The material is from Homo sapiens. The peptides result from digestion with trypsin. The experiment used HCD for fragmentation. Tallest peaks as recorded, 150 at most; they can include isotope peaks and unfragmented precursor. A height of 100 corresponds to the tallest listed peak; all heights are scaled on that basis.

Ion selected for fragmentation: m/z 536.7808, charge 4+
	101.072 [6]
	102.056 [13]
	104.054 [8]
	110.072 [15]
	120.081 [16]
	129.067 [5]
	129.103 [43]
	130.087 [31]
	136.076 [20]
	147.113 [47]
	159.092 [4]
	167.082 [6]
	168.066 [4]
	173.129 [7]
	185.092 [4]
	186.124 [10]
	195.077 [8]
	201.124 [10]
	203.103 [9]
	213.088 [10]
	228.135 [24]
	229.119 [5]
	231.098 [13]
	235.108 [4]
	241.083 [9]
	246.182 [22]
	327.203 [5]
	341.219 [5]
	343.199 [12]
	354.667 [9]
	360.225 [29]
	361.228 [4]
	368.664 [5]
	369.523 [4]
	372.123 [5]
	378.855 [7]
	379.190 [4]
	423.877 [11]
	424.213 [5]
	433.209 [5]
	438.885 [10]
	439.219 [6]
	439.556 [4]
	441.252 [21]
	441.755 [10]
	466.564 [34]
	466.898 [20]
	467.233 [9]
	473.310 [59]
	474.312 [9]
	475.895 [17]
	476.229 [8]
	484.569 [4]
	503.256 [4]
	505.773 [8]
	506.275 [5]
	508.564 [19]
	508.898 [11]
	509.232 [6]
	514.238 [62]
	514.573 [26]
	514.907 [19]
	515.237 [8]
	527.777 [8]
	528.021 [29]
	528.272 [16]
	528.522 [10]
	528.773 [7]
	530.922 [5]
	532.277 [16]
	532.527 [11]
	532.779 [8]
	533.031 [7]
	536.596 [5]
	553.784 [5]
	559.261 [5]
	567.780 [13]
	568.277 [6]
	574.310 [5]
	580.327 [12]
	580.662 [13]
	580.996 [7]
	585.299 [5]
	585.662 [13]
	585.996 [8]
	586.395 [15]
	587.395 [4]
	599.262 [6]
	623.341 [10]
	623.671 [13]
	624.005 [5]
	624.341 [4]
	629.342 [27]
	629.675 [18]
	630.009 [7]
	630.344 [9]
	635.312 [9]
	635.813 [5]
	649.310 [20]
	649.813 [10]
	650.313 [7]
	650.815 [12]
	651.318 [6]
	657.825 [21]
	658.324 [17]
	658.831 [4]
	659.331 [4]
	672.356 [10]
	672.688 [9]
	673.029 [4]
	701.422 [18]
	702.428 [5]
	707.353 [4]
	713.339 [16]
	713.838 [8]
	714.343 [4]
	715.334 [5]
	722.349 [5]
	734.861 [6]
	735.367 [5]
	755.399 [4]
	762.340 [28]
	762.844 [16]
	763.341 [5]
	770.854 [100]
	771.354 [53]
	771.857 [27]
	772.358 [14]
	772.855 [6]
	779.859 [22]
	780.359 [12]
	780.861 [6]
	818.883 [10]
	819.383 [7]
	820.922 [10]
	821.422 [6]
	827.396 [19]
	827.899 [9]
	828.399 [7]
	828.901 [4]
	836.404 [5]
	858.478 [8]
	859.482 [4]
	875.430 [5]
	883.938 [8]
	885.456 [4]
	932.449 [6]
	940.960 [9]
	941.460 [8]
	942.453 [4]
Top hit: EEMARHLREYQDLLNVK
Match confidence: 0.90
PTMs: none
Molecular formula: C92H150N28O29S
Explained intensity: 54%
Measured neutral mass: 2143.094 Da
Stretches of unproven order: A4-Q11
Fragment annotation:
- y1, 147.113
- y2, 246.182
- y3, 360.225
- y4, 473.310
- y5, 586.395
- y6, 701.422
- y14^3, 585.662
- y15^3, 629.342
- y16^3, 672.356
- b11^2, 722.349
- b12^2, 779.859
- b13^2, 836.404
- y1-H2O, 129.103
- y1-NH3, 130.087
- y3-NH3, 343.199
- b2-H2O, 241.083
- b3-H2O, 372.123
- b5-H2O, 599.262
- b6-H2O^2, 368.664
- b8-H2O^2, 503.256
- b9-H2O^2, 567.780
- b10-H2O^2, 649.310
- b11-H2O^2, 713.339
- b12-H2O^2, 770.854
- b13-H2O^2, 827.396
- b14-H2O^2, 883.938
- b15-H2O^2, 940.960
- a1, 102.056
- a2, 231.098
- precursor-H2O^4, 532.277
- precursor-NH3^4, 532.527
- DL-CO internal, 201.124
- LN internal, 228.135
- DL internal, 229.119
- LNV internal, 327.203
- LLN internal, 341.219
- Q immonium, 101.072
- M immonium, 104.054
- H immonium, 110.072
- Y immonium, 136.076
- y3+i, 361.228
- y4+i, 474.312
- precursor-NH3^4+i, 532.779
- precursor-NH3^4+2i, 533.031
- b9-H2O^2+i, 568.277
- y14^3+i, 585.996
- y5+i, 587.395
- y15^3+i, 629.675
- y15^3+2i, 630.009
- y15^3+3i, 630.344
- b10-H2O^2+i, 649.813
- b10-H2O^2+2i, 650.313
- y16^3+i, 672.688
- y6+i, 702.428
- b11-H2O^2+i, 713.838
- b11-H2O^2+2i, 714.343
- b12-H2O^2+i, 771.354
- b12-H2O^2+2i, 771.857
- b12-H2O^2+3i, 772.358
- b12^2+i, 780.359
- b12^2+2i, 780.861
- b13-H2O^2+i, 827.899
- b13-H2O^2+2i, 828.399
- b13-H2O^2+3i, 828.901
- b15-H2O^2+i, 941.460